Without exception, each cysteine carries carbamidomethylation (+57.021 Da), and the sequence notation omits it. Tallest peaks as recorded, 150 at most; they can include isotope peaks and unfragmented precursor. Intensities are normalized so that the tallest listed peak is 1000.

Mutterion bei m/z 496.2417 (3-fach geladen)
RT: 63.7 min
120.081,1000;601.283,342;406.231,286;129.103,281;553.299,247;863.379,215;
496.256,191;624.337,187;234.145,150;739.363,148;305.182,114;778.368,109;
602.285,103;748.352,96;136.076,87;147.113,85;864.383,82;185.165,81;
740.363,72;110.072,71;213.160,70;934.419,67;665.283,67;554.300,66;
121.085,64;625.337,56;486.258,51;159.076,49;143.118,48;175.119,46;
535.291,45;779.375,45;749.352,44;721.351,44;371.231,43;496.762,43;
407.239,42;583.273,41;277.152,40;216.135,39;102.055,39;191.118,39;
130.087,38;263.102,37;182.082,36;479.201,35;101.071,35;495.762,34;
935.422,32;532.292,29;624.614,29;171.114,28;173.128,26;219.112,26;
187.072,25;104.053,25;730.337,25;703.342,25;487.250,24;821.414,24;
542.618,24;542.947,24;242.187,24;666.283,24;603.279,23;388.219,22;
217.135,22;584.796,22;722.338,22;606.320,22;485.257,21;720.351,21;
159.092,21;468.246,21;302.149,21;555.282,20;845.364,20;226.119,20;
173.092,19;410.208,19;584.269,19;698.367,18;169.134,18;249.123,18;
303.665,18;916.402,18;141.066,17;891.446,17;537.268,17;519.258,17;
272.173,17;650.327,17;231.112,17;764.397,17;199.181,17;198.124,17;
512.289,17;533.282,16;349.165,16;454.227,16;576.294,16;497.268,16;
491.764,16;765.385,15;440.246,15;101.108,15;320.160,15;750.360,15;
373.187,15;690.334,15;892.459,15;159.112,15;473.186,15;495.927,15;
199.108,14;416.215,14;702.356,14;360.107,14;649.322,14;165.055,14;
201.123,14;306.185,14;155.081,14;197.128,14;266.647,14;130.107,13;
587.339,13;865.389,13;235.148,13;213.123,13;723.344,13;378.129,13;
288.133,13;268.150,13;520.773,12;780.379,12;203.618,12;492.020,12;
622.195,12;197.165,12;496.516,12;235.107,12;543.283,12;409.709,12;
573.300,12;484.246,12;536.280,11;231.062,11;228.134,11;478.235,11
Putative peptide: KLEDDFDAFTASK - 99%
Formula: C66H99N15O24; Theoretical neutral mass: 1485.6987 Da; Error: +3.0 ppm; Explained intensity: 68%; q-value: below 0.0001; Neutral mass: 1485.703 Da
Fragment assignments: 101.108 (a1) | 102.055 (imm(E)) | 120.081 (imm(F)) | 121.085 (imm(F) M+1) | 129.103 (y1-H2O) | 130.087 (y1-NH3) | 130.107 (y1-H2O M+1) | 141.066 (internal-AS-H2O) | 147.113 (y1) | 155.081 (internal-TA-H2O) | 159.076 (internal-AS) | 173.092 (internal-TA) | 187.072 (internal-DA) | 191.118 (internal-AF-CO) | 203.618 (y4(2+)) | 216.135 (y2-H2O) | 219.112 (internal-AF) | 231.062 (internal-DD) | 231.112 (internal-FT-H2O) | 234.145 (y2) | 235.107 (internal-DF-CO) | 235.148 (y2 M+1) | 242.187 (b2) | 249.123 (internal-FT) | 263.102 (internal-DF) | 268.150 (y5-H2O(2+)) | 277.152 (y5(2+)) | 302.149 (internal-AFT-H2O) | 303.665 (y6-H2O(2+)) | 305.182 (y3) | 306.185 (y3 M+1) | 320.160 (internal-AFT) | 360.107 (internal-EDD) | 371.231 (b3) | 378.129 (internal-DDF) | 388.219 (y4-H2O) | 406.231 (y4) | 468.246 (b4-H2O) | 473.186 (internal-LEDD) | 486.258 (b4) | 535.291 (y5-H2O) | 553.299 (y5) | 554.300 (y5 M+1) | 583.273 (b5-H2O) | 601.283 (b5) | 602.285 (b5 M+1) | 606.320 (y6-H2O) | 624.337 (y6) | 625.337 (y6 M+1) | 721.351 (y7-H2O) | 722.338 (y7-NH3) | 723.344 (y7-NH3 M+1) | 730.337 (b6-H2O) | 739.363 (y7) | 740.363 (y7 M+1) | 748.352 (b6) | 749.352 (b6 M+1) | 750.360 (b6 M+2) | 845.364 (b7-H2O) | 863.379 (b7) | 864.383 (b7 M+1) | 865.389 (b7 M+2) | 916.402 (b8-H2O) | 934.419 (b8) | 935.422 (b8 M+1)

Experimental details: Experimental condition: material: tempeh; extract: SDS lysate, S-Trap tryptic peptides. The digestion used trypsin. Peptides were fragmented with HCD and the spectra were recorded on Orbitrap Exploris 480.